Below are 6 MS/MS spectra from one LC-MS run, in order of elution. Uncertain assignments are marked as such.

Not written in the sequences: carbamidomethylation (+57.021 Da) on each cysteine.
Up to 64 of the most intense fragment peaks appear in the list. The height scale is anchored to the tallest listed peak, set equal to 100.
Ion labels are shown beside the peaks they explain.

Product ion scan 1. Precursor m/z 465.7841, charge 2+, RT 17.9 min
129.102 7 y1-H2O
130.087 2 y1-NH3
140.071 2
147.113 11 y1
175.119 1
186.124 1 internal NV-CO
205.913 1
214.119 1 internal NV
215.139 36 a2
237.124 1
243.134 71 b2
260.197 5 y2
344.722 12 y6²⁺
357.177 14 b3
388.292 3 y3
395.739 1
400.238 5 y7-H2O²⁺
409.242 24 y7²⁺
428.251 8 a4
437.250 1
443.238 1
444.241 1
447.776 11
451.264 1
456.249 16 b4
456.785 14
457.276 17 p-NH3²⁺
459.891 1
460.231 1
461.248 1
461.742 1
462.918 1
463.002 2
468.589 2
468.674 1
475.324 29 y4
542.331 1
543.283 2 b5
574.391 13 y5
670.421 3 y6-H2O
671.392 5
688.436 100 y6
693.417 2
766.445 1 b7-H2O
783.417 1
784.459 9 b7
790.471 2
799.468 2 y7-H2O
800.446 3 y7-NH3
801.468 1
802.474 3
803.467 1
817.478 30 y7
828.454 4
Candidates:
* IENVSKLK (0.99)
Molecular formula: C41H75N11O13 | Calculated monoisotopic mass: 929.5546 Da | Matched intensity: 86% | Bonds covered: 7 of 7

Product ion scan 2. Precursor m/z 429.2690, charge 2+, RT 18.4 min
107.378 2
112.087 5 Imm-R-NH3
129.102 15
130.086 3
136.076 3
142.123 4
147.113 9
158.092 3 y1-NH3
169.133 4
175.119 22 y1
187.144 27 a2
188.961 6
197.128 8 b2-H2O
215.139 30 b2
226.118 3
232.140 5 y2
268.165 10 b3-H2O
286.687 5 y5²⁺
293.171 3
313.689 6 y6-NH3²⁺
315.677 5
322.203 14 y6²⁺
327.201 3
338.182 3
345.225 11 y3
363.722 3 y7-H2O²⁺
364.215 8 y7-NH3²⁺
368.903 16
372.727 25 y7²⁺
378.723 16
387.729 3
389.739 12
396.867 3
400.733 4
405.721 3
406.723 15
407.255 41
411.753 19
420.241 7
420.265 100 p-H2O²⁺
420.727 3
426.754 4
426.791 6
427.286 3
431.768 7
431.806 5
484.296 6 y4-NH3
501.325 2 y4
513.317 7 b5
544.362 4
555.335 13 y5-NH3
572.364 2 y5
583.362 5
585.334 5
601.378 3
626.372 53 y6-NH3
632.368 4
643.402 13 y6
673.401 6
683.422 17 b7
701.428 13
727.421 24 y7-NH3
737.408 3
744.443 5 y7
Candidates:
* LTAARLGR (0.99)
Molecular formula: C36H68N14O10 | Calculated monoisotopic mass: 856.5243 Da | Matched intensity: 61% | Bonds covered: 7 of 7

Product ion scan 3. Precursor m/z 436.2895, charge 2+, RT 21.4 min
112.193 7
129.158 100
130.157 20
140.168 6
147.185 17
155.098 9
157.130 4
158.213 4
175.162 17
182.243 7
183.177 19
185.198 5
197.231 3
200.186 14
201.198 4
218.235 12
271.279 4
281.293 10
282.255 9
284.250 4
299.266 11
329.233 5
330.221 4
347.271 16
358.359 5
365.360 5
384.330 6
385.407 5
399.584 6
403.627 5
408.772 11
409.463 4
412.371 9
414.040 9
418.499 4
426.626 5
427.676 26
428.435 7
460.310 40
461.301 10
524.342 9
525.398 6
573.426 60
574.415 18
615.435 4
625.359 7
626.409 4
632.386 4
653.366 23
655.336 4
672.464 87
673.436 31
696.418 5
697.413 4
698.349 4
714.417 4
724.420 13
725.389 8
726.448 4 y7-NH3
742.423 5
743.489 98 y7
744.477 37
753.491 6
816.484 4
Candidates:
* KAVILTAR (0.60)

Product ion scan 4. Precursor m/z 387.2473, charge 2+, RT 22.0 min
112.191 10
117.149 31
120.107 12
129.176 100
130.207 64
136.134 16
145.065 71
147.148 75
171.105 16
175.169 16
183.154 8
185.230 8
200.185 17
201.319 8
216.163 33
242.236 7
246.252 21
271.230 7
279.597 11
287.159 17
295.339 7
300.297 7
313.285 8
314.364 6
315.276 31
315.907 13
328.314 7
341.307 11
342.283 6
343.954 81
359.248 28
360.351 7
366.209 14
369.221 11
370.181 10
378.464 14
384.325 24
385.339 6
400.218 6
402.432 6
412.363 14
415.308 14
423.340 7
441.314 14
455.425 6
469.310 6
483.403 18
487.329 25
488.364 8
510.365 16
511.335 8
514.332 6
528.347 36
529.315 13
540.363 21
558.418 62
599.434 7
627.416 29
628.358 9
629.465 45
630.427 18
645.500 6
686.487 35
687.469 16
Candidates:
* SGAAKLVK (0.60)

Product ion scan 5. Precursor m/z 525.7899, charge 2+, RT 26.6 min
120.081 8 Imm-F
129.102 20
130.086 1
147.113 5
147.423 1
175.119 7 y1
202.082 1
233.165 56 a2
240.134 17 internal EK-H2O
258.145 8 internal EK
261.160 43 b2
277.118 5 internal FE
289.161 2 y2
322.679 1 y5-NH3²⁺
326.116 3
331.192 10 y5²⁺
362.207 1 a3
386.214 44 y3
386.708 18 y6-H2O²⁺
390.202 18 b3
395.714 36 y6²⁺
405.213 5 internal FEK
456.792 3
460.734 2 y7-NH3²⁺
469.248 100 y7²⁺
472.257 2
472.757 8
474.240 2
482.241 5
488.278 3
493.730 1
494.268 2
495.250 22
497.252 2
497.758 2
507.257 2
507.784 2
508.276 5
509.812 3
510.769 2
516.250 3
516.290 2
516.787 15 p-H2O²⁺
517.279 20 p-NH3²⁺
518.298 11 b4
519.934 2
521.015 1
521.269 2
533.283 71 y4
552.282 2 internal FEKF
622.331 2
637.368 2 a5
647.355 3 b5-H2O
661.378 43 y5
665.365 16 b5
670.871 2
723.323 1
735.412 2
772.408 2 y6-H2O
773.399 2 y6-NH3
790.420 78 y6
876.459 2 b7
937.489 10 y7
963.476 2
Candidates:
* IFEKFPNR (0.99)
Molecular formula: C50H75N13O12 | Calculated monoisotopic mass: 1049.5658 Da | Matched intensity: 85% | Bonds covered: 7 of 7

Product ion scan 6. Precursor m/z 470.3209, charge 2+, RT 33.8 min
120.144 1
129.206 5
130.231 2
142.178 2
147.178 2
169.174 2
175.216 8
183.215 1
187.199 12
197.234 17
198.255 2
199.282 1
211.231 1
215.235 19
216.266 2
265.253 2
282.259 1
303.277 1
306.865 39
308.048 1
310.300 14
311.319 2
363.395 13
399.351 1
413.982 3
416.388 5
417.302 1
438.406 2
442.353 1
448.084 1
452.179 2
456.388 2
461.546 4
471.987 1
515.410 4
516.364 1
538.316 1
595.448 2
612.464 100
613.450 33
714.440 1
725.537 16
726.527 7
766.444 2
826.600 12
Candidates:
* ITIPVIKR (0.60)

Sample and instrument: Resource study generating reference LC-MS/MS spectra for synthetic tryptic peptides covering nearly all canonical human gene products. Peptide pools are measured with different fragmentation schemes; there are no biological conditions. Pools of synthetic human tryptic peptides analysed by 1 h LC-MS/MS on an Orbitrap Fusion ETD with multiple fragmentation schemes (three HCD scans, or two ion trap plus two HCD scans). Recorded for this sample: run type: standard. The spectra were recorded with HCD fragmentation. Source: synthetic peptides.